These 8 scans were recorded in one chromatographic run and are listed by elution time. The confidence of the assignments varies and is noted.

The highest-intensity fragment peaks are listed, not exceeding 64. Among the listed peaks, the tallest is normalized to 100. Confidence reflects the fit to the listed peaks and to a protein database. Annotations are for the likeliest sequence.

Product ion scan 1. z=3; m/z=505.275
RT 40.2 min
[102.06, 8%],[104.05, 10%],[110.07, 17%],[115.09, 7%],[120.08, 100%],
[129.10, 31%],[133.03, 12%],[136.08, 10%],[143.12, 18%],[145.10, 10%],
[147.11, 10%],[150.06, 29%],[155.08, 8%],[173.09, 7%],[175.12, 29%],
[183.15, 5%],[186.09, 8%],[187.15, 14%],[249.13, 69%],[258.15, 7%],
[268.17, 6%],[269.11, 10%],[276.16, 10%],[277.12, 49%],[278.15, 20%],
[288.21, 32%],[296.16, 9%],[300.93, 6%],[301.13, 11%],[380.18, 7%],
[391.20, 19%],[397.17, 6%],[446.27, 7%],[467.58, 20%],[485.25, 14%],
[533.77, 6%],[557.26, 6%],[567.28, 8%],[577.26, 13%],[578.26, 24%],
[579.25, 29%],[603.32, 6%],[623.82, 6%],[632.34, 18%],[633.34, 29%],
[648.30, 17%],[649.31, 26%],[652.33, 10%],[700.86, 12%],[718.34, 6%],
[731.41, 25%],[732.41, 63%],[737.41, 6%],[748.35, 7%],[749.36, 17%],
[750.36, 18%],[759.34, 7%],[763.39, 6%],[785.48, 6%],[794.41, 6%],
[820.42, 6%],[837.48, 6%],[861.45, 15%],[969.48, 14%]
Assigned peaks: 175.12 -> y1, 288.21 -> y2, 603.32 -> y5, 718.34 -> y6, 567.28 -> y9^2, 623.82 -> y10^2, 652.33 -> y11^2, 700.86 -> y12^2, 467.58 -> y12^3, 268.17 -> b3, 183.15 -> a2, 102.06 -> E immonium
Top hit: LPGITEK[Carbamidomethyl]DAEDIR (doubtful); else LPGITE[Carbamidomethyl]KDAEDIR (doubtful)
These differ only in where the modification sits.

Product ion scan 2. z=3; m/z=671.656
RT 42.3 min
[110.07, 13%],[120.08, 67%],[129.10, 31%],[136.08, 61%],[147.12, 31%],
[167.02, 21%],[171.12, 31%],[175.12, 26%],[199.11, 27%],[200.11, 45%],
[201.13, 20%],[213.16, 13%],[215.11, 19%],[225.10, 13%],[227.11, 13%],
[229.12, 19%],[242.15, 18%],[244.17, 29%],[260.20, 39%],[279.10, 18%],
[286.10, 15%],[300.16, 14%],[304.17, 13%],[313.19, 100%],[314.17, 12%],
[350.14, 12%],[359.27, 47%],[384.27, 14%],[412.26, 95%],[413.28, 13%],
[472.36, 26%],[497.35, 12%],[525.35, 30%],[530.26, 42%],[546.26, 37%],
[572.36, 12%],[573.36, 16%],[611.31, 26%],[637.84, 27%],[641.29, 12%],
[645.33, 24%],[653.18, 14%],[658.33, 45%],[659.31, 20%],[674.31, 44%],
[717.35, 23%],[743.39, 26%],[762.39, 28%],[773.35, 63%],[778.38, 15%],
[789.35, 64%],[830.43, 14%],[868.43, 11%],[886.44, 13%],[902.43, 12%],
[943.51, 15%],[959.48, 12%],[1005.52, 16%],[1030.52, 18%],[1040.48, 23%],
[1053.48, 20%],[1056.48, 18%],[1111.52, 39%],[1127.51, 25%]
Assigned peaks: -
Top hit: no confident match

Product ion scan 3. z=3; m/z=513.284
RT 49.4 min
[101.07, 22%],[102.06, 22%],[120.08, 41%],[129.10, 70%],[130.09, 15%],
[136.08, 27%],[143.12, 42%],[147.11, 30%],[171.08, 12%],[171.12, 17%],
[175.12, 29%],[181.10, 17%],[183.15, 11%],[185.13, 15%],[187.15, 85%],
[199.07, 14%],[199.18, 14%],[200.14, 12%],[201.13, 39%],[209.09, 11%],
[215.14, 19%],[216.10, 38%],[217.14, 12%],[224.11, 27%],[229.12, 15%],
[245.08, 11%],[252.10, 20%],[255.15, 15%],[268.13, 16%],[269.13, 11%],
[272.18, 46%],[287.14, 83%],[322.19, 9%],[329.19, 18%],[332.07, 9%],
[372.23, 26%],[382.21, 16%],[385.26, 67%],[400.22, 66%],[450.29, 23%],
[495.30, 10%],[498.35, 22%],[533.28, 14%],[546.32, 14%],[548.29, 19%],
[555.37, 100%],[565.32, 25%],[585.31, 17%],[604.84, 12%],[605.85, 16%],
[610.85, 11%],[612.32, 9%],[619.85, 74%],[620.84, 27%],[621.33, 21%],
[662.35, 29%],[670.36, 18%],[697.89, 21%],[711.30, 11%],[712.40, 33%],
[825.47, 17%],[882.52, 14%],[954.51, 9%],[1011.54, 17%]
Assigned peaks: 147.11 -> y1, 548.29 -> y10^2, 604.84 -> y11^2, 662.35 -> y12^2, 215.14 -> b2, 129.10 -> y1-H2O, 130.09 -> y1-NH3, 187.15 -> a2, 136.08 -> Y immonium
Top hit: TLDIGGDKN[Deamidated]LSYLK (tentative)

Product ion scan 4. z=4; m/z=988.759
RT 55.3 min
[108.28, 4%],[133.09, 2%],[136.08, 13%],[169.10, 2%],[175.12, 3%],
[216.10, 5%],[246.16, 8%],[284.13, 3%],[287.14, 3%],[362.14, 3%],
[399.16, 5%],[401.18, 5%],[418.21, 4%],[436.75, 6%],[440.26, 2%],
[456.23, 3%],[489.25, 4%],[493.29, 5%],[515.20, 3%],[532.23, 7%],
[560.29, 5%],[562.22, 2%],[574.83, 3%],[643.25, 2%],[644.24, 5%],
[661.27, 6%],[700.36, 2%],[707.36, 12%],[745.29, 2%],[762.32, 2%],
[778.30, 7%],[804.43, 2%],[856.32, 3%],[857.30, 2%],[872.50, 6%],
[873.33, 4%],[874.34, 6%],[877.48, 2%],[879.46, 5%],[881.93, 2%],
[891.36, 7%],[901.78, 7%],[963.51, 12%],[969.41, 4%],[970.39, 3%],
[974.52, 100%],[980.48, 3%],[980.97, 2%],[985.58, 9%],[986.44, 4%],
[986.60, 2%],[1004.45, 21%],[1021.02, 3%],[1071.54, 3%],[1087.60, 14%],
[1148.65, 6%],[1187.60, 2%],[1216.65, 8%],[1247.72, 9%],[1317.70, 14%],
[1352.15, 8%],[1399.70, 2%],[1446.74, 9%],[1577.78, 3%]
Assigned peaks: 175.12 -> y1, 804.43 -> y7, 879.46 -> y16^2, 963.51 -> y18^2, 1021.02 -> y19^2, 1071.54 -> y20^2, 1352.15 -> y25^2, 901.78 -> y25^3, 872.50 -> b9, 436.75 -> b9^2, 985.58 -> b10, 493.29 -> b10^2, 1148.65 -> b11, 574.83 -> b11^2, 1247.72 -> b12, 287.14 -> y2-NH3, 169.10 -> b2-NH3, 284.13 -> internal PAD, 399.16 -> internal PADD, 562.22 -> internal PADDY, 136.08 -> Y immonium
Top hit: KGSVTSIQAIYVPADDYTDPAPATTFAHLDATTNLER at M+2 (fairly confident)
Taxon: Brochothrix thermosphacta

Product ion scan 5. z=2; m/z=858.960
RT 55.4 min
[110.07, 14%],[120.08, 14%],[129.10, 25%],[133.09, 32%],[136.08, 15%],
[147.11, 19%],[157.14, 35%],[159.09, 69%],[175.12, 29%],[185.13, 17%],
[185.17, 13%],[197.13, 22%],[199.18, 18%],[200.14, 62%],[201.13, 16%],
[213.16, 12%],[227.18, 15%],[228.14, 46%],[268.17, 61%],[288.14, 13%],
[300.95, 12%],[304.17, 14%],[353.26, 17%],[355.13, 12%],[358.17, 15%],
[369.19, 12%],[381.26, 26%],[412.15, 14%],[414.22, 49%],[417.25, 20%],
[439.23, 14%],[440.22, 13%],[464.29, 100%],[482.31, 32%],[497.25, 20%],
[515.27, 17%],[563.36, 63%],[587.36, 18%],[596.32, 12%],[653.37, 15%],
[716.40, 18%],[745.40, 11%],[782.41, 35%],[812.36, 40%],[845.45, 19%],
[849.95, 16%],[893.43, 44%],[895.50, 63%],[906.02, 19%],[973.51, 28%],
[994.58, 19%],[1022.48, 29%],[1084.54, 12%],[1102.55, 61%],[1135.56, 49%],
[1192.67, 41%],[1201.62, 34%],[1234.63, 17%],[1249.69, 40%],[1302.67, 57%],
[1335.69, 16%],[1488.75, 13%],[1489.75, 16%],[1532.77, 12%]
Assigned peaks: 175.12 -> y1, 439.23 -> y3, 653.37 -> y5, 782.41 -> y6, 895.50 -> y7, 994.58 -> y8, 1192.67 -> y10, 1249.69 -> y11, 1532.77 -> y14, 185.13 -> b2, 157.14 -> a2, 849.95 -> precursor-H2O^2, 136.08 -> Y immonium
Top hit: AIN[Ammonia-loss]GEGPTVIETLTYR (tentative)

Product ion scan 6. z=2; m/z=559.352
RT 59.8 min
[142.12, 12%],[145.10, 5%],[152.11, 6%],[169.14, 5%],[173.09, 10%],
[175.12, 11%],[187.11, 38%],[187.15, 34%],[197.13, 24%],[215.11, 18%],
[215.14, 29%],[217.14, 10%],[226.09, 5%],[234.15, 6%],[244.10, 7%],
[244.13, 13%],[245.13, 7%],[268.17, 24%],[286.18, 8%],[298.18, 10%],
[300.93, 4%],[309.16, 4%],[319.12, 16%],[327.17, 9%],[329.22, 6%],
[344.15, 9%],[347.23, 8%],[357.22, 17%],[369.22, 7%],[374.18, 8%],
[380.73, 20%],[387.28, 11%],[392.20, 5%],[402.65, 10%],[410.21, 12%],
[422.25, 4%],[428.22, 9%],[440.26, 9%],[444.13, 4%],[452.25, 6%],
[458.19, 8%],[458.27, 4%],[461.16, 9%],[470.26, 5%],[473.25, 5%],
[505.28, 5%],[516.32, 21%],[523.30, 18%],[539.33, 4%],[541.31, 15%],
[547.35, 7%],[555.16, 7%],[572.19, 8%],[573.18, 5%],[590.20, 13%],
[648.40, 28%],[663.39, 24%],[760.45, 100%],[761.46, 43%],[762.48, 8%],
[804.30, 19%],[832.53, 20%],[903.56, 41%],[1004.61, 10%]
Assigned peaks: 234.15 -> y2, 347.23 -> y3, 547.35 -> y5, 648.40 -> y6, 832.53 -> y8, 903.56 -> y9, 1004.61 -> y10, 215.14 -> b2, 286.18 -> b3, 357.22 -> b4, 329.22 -> y3-H2O, 197.13 -> b2-H2O, 268.17 -> b3-H2O, 187.15 -> a2, 244.13 -> internal TAA
Top hit: LTAAITTVLSK (confident)
Taxon: Brochothrix thermosphacta

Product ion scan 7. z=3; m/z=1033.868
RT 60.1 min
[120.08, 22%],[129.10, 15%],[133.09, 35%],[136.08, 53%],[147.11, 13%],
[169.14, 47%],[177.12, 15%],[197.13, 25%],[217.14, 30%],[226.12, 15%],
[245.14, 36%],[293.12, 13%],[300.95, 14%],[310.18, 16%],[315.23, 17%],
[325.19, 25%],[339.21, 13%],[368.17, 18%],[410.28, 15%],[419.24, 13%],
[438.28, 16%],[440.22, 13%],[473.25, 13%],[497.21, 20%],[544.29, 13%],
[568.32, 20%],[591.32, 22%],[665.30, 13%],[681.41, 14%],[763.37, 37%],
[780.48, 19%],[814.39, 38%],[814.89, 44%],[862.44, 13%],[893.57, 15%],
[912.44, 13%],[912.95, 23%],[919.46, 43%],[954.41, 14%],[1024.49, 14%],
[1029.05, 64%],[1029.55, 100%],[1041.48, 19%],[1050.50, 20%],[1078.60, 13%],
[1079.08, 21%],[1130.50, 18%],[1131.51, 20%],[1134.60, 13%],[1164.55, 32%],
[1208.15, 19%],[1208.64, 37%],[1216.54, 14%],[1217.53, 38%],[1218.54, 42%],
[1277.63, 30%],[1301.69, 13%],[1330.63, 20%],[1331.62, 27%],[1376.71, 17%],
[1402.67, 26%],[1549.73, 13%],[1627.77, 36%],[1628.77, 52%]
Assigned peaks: 147.11 -> y1, 591.32 -> y6, 763.37 -> y8, 862.44 -> y9, 919.46 -> y10, 1050.50 -> y11, 1164.55 -> y12, 1277.63 -> y13, 1376.71 -> y14, 1029.05 -> y20^2, 1078.60 -> y21^2, 1208.15 -> y23^2, 368.17 -> b3, 497.21 -> b4, 1041.48 -> b9, 129.10 -> y1-H2O, 665.30 -> b6-H2O, 325.19 -> internal QVP, 440.22 -> internal PQVD, 568.32 -> internal PQVDK, 681.41 -> internal PQVDKI, 120.08 -> F immonium, 136.08 -> Y immonium, 1029.55 -> y20^2 13C, 1208.64 -> y23^2 13C
Top hit: FGYESVMQVPQVDKIVINMGVGDATSNAK at M+2 (fairly confident)
Taxon: Brochothrix thermosphacta

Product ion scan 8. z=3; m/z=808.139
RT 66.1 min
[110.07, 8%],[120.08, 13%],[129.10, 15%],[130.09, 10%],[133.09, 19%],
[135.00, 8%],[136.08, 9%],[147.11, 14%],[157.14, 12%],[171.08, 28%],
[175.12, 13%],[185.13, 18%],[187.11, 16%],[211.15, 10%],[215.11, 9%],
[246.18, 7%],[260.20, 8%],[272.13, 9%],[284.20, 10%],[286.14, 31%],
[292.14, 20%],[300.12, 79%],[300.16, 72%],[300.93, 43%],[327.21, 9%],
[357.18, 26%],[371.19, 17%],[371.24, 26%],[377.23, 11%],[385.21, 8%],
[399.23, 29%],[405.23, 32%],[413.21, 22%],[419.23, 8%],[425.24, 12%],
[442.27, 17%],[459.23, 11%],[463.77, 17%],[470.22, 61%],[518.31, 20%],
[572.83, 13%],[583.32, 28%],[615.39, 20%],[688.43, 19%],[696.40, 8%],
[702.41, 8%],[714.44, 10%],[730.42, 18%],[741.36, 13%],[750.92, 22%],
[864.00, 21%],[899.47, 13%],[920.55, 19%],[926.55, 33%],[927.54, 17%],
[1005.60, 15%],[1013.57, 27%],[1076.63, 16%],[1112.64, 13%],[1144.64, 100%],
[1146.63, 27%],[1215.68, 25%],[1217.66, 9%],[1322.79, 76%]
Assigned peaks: 175.12 -> y1, 615.39 -> y5, 730.42 -> y6, 926.55 -> y8, 463.77 -> y8^2, 1013.57 -> y9, 1112.64 -> y10, 1322.79 -> y12, 864.00 -> y16^2, 920.55 -> y17^2, 1005.60 -> y19^2, 171.08 -> b2, 300.12 -> b3, 413.21 -> b4, 583.32 -> b6, 696.40 -> b7, 272.13 -> a3, 385.21 -> a4, 284.20 -> internal LGI, 292.14 -> internal PGH, 300.16 -> internal GEL, 357.18 -> internal GELG, 405.23 -> internal LPGH, 425.24 -> internal PVDI, 110.07 -> H immonium
Top hit: [Delta:H(2)C(2)]-SGELGILPGHIPLVSPVDIDIVR (fairly confident)
Taxon: Brochothrix thermosphacta

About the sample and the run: The sample: material: bacterial cells; medium: meat simulation medium; time: exponential growth phase. The digesting enzyme was trypsin. The fragmentation method was HCD, and the measurements were made on Q Exactive HF-X.